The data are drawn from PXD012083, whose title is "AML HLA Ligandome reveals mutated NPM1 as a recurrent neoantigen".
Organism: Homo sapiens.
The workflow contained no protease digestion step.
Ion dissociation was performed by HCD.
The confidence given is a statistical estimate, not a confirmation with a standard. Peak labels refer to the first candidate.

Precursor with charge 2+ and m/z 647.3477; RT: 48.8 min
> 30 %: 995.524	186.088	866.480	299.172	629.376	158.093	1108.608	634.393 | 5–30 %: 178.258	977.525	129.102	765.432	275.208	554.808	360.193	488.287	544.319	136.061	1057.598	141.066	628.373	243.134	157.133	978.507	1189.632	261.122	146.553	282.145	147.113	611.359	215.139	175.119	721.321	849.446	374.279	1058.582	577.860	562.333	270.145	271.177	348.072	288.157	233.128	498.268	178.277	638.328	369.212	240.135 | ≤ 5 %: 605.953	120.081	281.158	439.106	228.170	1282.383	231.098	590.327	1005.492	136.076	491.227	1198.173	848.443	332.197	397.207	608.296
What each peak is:
y1+ +K	147.113
y2+ +K	275.208
y3+ +V	374.279
y5+ +PY	634.393
y6+ +M	765.432
y7+ +T	866.480
y8+ +E	995.524
y8++	498.268
y9+ +I	1108.608
y9++	554.808
y10++ +A	590.327
b2+ +NA	186.088
b3+ +I	299.172
y1-H2O+	129.102
b3-H2O+	281.158
b3-NH3+	282.145
a2+	158.093
a3+	271.177
internal-IE-CO	215.139
internal-VK	228.170
internal-ET	231.098
internal-PY-CO	233.128
internal-IE	243.134
internal-PY	261.122
internal-PYV	360.193
internal-PYVK	488.287
Y immonium	136.076
Suggested sequence: NAIETMPYVKK (high, 99%)
Mods: none | Formula: C58H96N14O17S | Monoisotopic mass: 1292.6799 Da | Mass error: +0.8 ppm | Matched intensity: 66% | Bonds covered: 9 of 10